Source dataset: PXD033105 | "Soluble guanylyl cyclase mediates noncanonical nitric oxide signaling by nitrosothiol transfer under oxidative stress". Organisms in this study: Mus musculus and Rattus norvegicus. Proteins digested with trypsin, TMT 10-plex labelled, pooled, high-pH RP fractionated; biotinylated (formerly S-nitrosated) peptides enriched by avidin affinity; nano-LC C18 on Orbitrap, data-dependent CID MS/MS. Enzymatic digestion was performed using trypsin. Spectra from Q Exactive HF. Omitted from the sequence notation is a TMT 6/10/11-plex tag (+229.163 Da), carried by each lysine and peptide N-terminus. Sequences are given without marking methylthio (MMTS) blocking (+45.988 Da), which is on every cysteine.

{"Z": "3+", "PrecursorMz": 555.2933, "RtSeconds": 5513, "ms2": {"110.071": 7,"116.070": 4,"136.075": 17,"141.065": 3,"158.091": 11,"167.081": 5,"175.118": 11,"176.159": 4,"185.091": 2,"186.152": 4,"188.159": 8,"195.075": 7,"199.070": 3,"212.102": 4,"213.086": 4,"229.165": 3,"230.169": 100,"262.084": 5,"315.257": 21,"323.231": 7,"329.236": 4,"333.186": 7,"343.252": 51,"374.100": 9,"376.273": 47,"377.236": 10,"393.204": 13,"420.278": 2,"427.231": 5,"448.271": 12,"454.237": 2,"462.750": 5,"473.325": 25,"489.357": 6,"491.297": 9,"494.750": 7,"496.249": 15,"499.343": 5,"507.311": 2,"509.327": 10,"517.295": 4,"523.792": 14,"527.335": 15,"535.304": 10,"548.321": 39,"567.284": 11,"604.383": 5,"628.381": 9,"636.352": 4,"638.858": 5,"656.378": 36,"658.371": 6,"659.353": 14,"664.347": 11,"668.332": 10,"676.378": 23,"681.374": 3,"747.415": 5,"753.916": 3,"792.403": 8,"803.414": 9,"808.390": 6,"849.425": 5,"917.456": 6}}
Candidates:
- LPSEM[Oxidation]NAQGDK - 0.99
Molecular formula: C64[13C]8H120N16[15N]2O24S; Calculated monoisotopic mass: 1662.8653 Da; Precursor mass error: -4.3 ppm; Backbone bonds with an ion: 9 of 10; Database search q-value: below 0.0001; Measured neutral mass: 1662.858 Da
Peak assignments:
internal-PS-H2O: 167.081
internal-PS: 185.091
tag ion: 230.169
internal-M[Oxidation]N: 262.084
a1: 315.257
b1: 343.252
y1: 376.273
y2: 491.297
a3: 499.343
b3-H2O: 509.327
b3: 527.335
y3: 548.321
a4: 628.381
b4: 656.378
y4-H2O: 658.371
y4-NH3: 659.353
y4: 676.378
y5: 747.415
b5: 803.414
b6: 917.456